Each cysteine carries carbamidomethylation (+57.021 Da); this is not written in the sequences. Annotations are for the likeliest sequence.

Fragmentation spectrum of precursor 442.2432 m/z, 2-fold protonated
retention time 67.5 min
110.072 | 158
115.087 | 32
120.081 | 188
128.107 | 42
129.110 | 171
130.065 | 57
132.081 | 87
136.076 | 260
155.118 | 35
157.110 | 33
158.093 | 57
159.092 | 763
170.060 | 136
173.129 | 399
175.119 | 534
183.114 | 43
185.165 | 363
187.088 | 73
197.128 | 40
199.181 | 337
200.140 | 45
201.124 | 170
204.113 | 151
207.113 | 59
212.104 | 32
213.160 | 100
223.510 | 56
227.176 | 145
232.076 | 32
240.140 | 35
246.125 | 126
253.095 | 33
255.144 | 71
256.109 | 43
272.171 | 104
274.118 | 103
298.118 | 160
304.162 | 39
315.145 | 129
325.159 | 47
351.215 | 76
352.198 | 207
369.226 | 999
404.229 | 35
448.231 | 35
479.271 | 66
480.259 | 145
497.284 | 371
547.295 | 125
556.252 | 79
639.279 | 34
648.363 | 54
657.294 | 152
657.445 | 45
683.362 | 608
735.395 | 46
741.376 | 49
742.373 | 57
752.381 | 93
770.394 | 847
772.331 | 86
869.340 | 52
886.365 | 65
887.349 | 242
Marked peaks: 175.119 (y1) | 272.171 (y2) | 369.226 (y3) | 497.284 (y4) | 683.362 (y5) | 770.394 (y6) | 201.124 (b2) | 157.110 (y1-H2O) | 158.093 (y1-NH3) | 255.144 (y2-NH3) | 351.215 (y3-H2O) | 352.198 (y3-NH3) | 479.271 (y4-H2O) | 480.259 (y4-NH3) | 752.381 (y6-H2O) | 183.114 (b2-H2O) | 173.129 (a2) | 246.125 (internal-SW-CO) | 256.109 (internal-SW-H2O) | 274.118 (internal-SW) | 315.145 (internal-WQ) | 159.092 (imm(W))
Possible peptides:
1. ISWQPPR (confidence 0.99)
Mods: none
Formula: C41H62N12O10
Theoretical neutral mass: 882.4712 Da
Mass error: +0.7 ppm
Cleavages seen: 6 of 6
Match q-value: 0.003
Protein: Tenascin-R (TNR, Q92752)

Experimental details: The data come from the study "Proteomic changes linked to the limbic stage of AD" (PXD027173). The sample comes from Homo sapiens. Recorded for this sample: material: brain tissue, entorhinal cortex; clinical group: Alzheimer's disease (Braak stage III-IV); extract: NAS-d3 chemical acetylation, unenriched peptides (global proteome and acetylome). The protease here was trypsin. The peptide ions were fragmented by HCD; the mass spectrometer was Q Exactive HF.